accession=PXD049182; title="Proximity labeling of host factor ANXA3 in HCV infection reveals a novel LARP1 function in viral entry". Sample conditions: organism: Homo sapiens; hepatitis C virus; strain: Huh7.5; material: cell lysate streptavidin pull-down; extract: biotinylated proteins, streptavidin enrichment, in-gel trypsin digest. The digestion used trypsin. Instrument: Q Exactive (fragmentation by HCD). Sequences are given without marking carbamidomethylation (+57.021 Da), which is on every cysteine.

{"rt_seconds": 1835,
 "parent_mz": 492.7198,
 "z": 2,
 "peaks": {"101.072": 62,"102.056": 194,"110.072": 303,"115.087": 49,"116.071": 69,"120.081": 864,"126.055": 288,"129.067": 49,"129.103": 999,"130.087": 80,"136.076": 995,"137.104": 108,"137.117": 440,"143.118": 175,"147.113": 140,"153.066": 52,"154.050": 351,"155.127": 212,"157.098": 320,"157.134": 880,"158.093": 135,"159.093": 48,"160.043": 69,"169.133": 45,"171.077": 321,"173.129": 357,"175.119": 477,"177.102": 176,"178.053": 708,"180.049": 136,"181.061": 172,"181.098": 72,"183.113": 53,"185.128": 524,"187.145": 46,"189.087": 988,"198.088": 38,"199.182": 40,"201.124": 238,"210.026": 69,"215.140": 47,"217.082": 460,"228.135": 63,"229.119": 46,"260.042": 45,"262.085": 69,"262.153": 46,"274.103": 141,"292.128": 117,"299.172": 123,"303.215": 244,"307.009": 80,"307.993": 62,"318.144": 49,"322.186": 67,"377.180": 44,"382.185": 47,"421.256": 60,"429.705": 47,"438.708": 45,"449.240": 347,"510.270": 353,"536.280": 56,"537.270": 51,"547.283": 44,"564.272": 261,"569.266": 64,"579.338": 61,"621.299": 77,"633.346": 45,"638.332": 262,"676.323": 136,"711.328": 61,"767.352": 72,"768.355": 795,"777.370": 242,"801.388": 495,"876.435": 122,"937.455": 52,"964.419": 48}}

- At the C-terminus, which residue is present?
  Residue: arginine (R).

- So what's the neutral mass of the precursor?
  983.425 Da, the result of (m/z minus 1.00728) times 2.

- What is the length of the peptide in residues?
  8 residues long.

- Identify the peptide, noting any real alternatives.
  SEGFDTYR[Label:13C(6)15N(4)], probability 0.99

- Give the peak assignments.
  imm. E = 102.06, imm. F = 120.08, imm. Y = 136.08, y_1 = 185.13, a_2 = 189.09, b_2 = 217.08, b_3 = 274.10, y_3 = 449.24, y_4 = 564.27, y_5 = 711.33, y_6 = 768.36

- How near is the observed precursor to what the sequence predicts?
  That is an error of +2.7 ppm, since the calculated m/z is 492.7185.